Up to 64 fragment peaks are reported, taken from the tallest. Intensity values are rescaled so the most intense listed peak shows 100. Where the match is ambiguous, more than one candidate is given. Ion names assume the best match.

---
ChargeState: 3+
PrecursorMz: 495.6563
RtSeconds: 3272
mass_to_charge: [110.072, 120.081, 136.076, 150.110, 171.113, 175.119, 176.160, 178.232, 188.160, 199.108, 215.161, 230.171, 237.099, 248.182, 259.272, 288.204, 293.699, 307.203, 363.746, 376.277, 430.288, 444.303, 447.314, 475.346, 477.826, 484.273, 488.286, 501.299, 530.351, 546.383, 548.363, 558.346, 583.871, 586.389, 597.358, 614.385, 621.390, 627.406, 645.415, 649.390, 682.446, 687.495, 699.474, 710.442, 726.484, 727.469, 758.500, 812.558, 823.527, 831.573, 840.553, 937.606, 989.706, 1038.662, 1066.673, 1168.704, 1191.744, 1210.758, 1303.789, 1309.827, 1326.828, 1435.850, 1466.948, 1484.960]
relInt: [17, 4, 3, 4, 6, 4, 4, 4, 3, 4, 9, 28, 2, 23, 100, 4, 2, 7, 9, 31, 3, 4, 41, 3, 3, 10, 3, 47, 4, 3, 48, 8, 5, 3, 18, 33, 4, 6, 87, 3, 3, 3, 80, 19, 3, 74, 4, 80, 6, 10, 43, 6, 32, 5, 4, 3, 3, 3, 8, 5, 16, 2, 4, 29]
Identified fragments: y1+ +K(+229.16) (376.28), y2+ +A (447.31), y3+ +T (548.36), y4+ +P (645.42), y5+ +L (758.50), b2+ +(+229.16)-RD (501.30), b3+ +L (614.39), b4+ +L (727.47), b5+ +L (840.55), b6+ +P (937.61), b7+ +T (1038.66), y2-NH3+ (430.29), y3-H2O+ (530.35), y4-H2O+ (627.41), b2-NH3+ (484.27), b3-NH3+ (597.36), b4-NH3+ (710.44), b5-NH3+ (823.53), a3+ (586.39), a4+ (699.47), a5+ (812.56), precursor+ (1484.96), internal PT-CO (171.11), internal PT (199.11), cleaved tag (230.17)
Interpretation: (+229.16)-RDLLLPTAK(+229.16)
How sure: firm
Next best: n/a
Mods: a TMT 6/10/11-plex tag on the N-terminus and a TMT 6/10/11-plex tag on K9
Error: -1.4 ppm
Intensity explained: 68%
Bond coverage: 7 of 8
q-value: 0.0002
Source protein: Protein AroA(G) (aroA, P39912)
Location: 301-309

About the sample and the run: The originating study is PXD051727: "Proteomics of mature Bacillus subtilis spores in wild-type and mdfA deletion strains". In terms of species, the sample is from Bacillus subtilis PY79. Sample conditions: strain: PY79; material: mature spores; extract: high pH reversed-phase peptide fraction; fraction: 7. Protease used: trypsin. Run on Orbitrap Fusion.